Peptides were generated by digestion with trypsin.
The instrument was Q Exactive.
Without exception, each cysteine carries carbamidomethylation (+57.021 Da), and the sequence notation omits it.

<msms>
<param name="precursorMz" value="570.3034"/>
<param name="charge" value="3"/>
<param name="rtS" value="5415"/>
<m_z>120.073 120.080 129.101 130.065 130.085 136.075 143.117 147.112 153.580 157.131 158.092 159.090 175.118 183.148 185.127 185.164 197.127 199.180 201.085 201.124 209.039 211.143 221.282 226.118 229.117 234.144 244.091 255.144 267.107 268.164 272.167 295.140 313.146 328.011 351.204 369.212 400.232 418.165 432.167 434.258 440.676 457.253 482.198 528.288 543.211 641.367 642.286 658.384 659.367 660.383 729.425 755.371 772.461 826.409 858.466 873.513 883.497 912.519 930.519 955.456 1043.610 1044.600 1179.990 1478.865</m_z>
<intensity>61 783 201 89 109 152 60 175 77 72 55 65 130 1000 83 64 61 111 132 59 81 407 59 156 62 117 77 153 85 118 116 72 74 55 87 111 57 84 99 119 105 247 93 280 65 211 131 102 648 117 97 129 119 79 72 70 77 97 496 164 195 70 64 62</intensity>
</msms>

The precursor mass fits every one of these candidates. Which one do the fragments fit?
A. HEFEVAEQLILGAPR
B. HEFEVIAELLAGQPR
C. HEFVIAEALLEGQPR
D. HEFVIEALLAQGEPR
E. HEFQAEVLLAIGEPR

Answer: B
Matched fragment ions of the b and y series: 6 for A, 13 for B, 7 for C, 6 for D and 3 for E.

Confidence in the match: 0.99
Peak identities:
120.080: immonium F
158.092: y1-NH3
175.118: y1
255.144: y2-NH3
267.107: b2
272.167: y2
369.212: y7-NH3(2+)
400.232: y3
457.253: y4
528.288: y5
543.211: b4
641.367: y6
642.286: b5
755.371: b6
826.409: b7
883.497: y8
955.456: b8